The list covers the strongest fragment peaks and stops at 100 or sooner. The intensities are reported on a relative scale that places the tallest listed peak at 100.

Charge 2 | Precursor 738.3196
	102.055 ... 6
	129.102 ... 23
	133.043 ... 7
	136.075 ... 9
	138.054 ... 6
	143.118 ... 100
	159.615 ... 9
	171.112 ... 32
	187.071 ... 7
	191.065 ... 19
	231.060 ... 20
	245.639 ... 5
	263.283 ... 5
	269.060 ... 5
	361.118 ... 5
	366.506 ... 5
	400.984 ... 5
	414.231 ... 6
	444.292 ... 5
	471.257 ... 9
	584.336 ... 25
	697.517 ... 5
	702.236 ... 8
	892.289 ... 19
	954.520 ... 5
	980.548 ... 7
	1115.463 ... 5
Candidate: AVGDKLPEC(cam)EADDG
P(correct): 85%
Formula: C59H94N16O26S
Calculated monoisotopic mass: 1474.6246 Da
Error: +0.0 ppm
Share of listed intensity explained: 75%
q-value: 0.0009
Neutral mass: 1474.625 Da
Termini: one end was not made by the enzyme
Peak assignments: imm E at 102.055 | imm C(cam) at 133.043 | a2 at 143.118 | b2 at 171.112 | internal-AD at 187.071 | y2 at 191.065 | internal-DD at 231.060 | internal-C(cam)EA at 361.118 | internal-GDKL at 414.231 | b5 at 471.257 | b6 at 584.336 | internal-PEC(cam)EAD at 702.236 | y8 at 892.289 | y10-H2O at 1115.463

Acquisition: Sample species: Homo sapiens. Recorded for this sample: material: cerebrospinal fluid. The digesting enzyme was trypsin. The mass spectrometer was Q Exactive. Multiply charged fragments may be listed at their singly charged m/z, since the data were charge-deconvoluted.